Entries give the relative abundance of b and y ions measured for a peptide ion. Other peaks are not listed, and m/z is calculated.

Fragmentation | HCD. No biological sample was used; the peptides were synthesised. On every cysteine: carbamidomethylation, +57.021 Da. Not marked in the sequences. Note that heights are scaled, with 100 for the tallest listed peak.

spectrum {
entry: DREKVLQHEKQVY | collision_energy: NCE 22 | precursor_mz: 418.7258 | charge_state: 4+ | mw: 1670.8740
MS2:
182.081,64% = y1
265.140,1% = b4(2+)
281.150,4% = y2
314.674,4% = b5(2+)
336.186,12% = b8(3+)
371.216,2% = b6(2+)
379.200,5% = b9(3+)
381.877,5% = y9(3+)
401.178,2% = b3
402.206,3% = y6(2+)
421.898,5% = b10(3+)
435.246,2% = b7(2+)
464.585,31% = b11(3+)
497.607,100% = b12(3+)
503.775,8% = b8(2+)
522.777,8% = y8(2+)
529.273,6% = b4
537.303,4% = y4
568.296,4% = b9(2+)
572.311,6% = y9(2+)
632.344,11% = b10(2+)
666.346,5% = y5
696.373,10% = b11(2+)
}

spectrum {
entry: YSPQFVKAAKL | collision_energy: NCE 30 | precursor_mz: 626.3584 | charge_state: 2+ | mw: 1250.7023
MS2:
251.103,10% = b2
260.197,5% = y2
331.234,2% = y3
402.271,3% = y4
452.784,2% = y8(2+)
501.311,100% = y9(2+)
530.366,4% = y5
544.827,13% = y10(2+)
560.811,1% = b10(2+)
623.282,1% = b5
629.434,4% = y6
776.503,13% = y7
904.561,3% = y8
921.483,1% = b8
992.520,2% = b9
1001.614,13% = y9
}

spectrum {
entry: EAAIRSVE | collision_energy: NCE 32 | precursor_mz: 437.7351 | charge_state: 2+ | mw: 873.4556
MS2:
148.060,57% = y1
201.087,12% = b2
247.129,2% = y2
272.124,3% = b3
490.262,59% = y4
603.346,51% = y5
628.341,5% = b6
674.383,100% = y6
727.410,4% = b7
745.420,21% = y7
}

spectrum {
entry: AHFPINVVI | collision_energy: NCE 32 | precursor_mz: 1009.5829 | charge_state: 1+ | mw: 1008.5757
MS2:
209.103,53% = b2
231.170,5% = y2
356.172,100% = b3
566.309,14% = b5
654.419,22% = y6
680.352,17% = b6
779.420,39% = b7
801.487,14% = y7
878.488,19% = b8
}

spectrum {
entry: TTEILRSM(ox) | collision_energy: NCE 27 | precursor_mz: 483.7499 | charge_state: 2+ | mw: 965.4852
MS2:
166.053,2% = y1
203.103,34% = b2
253.085,7% = y2
318.181,1% = y5(2+)
332.145,12% = b3
409.186,20% = y3
433.226,4% = y7(2+)
445.229,3% = b4
522.270,46% = y4
635.354,49% = y5
714.414,4% = b6
764.397,100% = y6
801.446,2% = b7
865.445,8% = y7
}

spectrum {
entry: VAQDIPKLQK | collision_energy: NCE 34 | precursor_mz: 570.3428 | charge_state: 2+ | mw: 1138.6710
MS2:
147.113,41% = y1
171.113,27% = b2
275.171,6% = y2
299.171,7% = b3
388.255,14% = y3
414.198,17% = b4
485.290,9% = y8(2+)
516.350,6% = y4
520.809,17% = y9(2+)
527.282,5% = b5
613.403,100% = y5
726.487,21% = y6
841.514,34% = y7
969.573,14% = y8
1040.610,10% = y9
}

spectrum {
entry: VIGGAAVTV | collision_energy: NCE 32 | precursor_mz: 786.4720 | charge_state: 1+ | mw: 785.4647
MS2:
213.160,12% = b2
219.134,19% = y2
270.181,10% = b3
318.202,4% = y3
327.203,7% = b4
398.240,27% = b5
469.277,100% = b6
568.345,19% = b7
574.320,1% = y7
669.393,6% = b8
}

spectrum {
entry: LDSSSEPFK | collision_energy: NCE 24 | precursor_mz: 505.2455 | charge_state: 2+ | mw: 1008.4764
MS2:
147.113,4% = y1
229.118,68% = b2
294.181,1% = y2
316.150,6% = b3
391.190,3% = y7(2+)
391.234,16% = y3
520.277,3% = y4
607.309,16% = y5
694.341,16% = y6
781.373,100% = y7
896.400,43% = y8
}